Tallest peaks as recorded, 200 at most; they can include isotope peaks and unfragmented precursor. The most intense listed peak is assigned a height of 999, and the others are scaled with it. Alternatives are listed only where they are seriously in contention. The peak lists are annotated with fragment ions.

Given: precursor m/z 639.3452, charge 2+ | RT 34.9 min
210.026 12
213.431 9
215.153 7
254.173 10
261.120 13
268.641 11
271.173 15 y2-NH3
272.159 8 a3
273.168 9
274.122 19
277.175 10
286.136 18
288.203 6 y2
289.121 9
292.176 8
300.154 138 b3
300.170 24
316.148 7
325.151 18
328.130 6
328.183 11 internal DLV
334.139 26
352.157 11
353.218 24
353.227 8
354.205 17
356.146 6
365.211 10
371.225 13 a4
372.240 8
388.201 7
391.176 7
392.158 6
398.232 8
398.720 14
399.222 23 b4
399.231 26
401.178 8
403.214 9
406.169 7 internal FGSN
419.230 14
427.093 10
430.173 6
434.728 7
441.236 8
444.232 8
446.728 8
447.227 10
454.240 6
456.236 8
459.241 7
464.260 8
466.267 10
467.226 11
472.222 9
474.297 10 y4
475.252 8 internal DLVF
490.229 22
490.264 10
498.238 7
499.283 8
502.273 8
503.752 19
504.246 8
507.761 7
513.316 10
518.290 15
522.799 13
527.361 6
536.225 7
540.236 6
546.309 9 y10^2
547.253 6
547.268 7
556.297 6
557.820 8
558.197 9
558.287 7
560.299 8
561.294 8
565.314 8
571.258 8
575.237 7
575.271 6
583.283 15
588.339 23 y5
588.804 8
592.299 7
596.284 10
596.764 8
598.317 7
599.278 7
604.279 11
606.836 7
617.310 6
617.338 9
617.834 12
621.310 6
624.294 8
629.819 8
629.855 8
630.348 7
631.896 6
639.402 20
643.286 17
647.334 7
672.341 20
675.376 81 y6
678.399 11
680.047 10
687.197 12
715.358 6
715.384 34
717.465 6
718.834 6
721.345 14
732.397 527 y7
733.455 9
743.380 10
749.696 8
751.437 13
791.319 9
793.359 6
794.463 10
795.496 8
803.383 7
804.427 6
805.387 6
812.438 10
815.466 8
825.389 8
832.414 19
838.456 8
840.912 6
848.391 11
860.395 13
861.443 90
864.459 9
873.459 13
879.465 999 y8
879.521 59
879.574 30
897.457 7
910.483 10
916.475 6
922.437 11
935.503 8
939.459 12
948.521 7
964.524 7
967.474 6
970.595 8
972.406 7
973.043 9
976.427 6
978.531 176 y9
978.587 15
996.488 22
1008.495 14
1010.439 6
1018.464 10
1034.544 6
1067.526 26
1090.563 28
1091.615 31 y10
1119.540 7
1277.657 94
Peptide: ADLVFGSNSVLR, confident
Chemical formula: C56H92N16O18 | Calculated monoisotopic mass: 1276.6776 Da | Explained intensity: 54% | Backbone bonds with an ion: 8 of 11 | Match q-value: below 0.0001 | Order not shown by the fragments: A1-D2, S9-V10, L11-R12

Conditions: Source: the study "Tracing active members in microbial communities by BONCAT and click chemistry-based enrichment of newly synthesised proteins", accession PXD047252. Species in the dataset: Saccharomyces cerevisiae and Escherichia coli str. K-12 substr. W3110. Sample conditions: extract: newly synthesised protein eluate (amino acid-blocked streptavidin beads). The proteins underwent trypsin digestion. Measured on Bruker Daltonics timsTOF series.